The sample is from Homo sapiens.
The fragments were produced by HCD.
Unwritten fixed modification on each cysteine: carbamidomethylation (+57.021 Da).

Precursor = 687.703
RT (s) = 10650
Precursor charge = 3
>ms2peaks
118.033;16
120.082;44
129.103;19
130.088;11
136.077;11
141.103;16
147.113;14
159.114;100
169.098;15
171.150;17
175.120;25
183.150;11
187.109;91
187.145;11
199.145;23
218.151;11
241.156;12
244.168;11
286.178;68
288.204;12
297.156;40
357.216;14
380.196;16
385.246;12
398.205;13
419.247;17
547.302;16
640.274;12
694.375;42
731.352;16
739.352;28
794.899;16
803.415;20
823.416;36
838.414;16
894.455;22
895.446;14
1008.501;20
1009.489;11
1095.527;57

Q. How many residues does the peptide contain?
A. 19 residues long.

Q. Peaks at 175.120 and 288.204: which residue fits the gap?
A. A gap of 113.084 fits leucine or isoleucine (L/I), residue mass 113.084.

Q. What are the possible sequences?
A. SVVVAPAQTLSNAEFQMLR
P(correct): 99%

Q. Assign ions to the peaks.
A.
120.082: immonium F
159.114: a2
169.098: b2-H2O
171.150: int(VV-CO)
175.120: y1
187.109: b2
199.145: int(VV)
286.178: b3
288.204: y2
297.156: int(PAQ)
385.246: b4
398.205: int(PAQT)
419.247: y3
547.302: y4
694.375: y5
794.899: y14-NH3²⁺
803.415: y14²⁺
823.416: y6
894.455: y7
1008.501: y8
1095.527: y9

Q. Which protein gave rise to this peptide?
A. Carbamoyl-phosphate synthase [ammonia], mitochondrial (CPS1, P31327), residues 663 to 681.

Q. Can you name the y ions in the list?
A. y1, y2, y3, y4, y5, y6, y7, y8, y9 and y14.

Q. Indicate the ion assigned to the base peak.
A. That's a2 at m/z 159.114, in other words the first 2 residues (SV), charge 1+, minus CO.